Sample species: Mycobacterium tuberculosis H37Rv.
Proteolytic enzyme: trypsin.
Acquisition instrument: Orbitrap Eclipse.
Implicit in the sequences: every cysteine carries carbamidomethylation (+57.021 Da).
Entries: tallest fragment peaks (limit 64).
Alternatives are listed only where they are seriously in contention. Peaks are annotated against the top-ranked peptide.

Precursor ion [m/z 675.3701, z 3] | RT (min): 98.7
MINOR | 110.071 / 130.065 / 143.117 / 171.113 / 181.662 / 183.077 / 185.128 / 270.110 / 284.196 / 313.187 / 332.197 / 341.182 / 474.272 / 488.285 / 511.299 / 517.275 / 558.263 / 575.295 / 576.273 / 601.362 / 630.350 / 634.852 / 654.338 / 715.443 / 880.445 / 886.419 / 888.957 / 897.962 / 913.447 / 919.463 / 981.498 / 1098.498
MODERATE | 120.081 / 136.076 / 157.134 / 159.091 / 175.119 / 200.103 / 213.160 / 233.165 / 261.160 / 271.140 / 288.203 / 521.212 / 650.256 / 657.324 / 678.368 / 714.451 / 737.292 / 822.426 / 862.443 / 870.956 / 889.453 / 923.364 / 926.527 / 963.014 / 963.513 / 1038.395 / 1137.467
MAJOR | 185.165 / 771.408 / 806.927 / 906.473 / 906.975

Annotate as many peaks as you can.
- 157.134: internal IA-CO
- 159.091: imm(W)
- 175.119: y1+
- 185.128: internal IA
- 185.165: a2+
- 200.103: internal AQ
- 213.160: b2+
- 271.140: internal AQA
- 284.196: b3+
- 288.203: y2+
- 313.187: internal IAQ
- 488.285: y4+
- 601.362: y5+
- 634.852: y11++
- 678.368: y12++
- 714.451: y6+
- 771.408: y13++
- 806.927: y14++
- 862.443: y15-NH3++
- 870.956: y15++
- 897.962: y16-NH3++
- 906.473: y16++
- 906.975: y16++ isotope
- 926.527: y8+
- 963.014: y17++
- 963.513: y17++ isotope

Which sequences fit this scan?
1) VIAQAWSGREPDLLAELR [99%]

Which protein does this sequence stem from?
Polymerase/histidinol phosphatase N-terminal domain-containing protein (Rv3856c, P96221), residues 64 to 81.

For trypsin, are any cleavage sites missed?
Yes, 1; the enzyme did not cut after R9.